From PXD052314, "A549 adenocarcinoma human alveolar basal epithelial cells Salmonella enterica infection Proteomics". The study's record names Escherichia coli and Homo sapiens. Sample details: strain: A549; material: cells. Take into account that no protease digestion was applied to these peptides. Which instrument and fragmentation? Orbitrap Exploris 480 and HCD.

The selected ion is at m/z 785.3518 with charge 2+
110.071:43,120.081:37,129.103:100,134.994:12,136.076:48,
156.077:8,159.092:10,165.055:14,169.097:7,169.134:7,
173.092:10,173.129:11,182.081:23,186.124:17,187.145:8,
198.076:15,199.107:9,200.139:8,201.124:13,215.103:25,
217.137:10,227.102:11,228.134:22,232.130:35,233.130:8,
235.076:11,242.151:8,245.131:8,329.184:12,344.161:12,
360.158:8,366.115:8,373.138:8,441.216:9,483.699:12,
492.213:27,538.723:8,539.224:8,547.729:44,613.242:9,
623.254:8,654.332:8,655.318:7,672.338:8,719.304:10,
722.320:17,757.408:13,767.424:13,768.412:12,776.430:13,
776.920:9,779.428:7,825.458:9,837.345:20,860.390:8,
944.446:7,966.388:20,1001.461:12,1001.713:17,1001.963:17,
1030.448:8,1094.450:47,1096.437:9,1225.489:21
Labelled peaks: 215.103 (y_2-17) | 232.130 (y_2) | 235.076 (b_2) | 366.115 (b_3) | 373.138 (DEQ internal) | 483.699 (b_8(2+)) | 538.723 (b_9-18(2+)) | 539.224 (b_9-18(2+) 13C) | 547.729 (b_9(2+)) | 613.242 (b_10(2+)) | 623.254 (b_5) | 722.320 (b_6) | 837.345 (b_7) | 966.388 (b_8) | 1030.448 (b_9-64) | 1094.450 (b_9) | 1225.489 (b_10)
Candidate peptides:
1) M[Oxidation]SMKEVDEQMLNV (confidence 0.75)
2) MSM[Oxidation]KEVDEQMLNV (confidence 0.20)
The fragments leave the site open.